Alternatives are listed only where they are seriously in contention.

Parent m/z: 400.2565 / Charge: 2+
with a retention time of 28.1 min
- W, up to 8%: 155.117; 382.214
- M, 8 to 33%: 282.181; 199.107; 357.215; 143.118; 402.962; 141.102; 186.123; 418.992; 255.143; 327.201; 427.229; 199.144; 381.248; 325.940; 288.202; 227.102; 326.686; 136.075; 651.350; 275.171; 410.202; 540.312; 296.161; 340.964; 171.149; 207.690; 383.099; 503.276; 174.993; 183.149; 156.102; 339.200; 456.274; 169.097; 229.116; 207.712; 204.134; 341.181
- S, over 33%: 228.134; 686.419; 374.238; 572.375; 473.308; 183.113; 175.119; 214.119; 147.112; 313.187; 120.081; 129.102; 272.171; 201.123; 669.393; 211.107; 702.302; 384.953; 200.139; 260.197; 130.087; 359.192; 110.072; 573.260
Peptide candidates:
* LNVVNLK: almost certain
Precursor error: +2.6 ppm; Intensity explained: 45%; Bond coverage: 6 of 6; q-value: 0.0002; Neutral mass: 798.498 Da; Order not shown by the fragments: none
What each peak is: 228.134 (b(2)) | 686.419 (y(6)) | 374.238 (y(3)) | 572.375 (y(5)) | 473.308 (y(4)) | 147.112 (y(1)) | 313.187 (NVV internal) | 129.102 (y(1)-H2O) | 669.393 (y(6)-NH3) | 211.107 (b(2)-NH3) | 200.139 (a(2)) | 260.197 (y(2)) | 130.087 (y(1)-NH3) | 357.215 (y(3)-NH3) | 327.201 (b(3)) | 427.229 (NVVN internal) | 540.312 (b(5))

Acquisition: The proteins had been digested by trypsin. The fragmentation method was HCD, and the measurements were made on Q Exactive.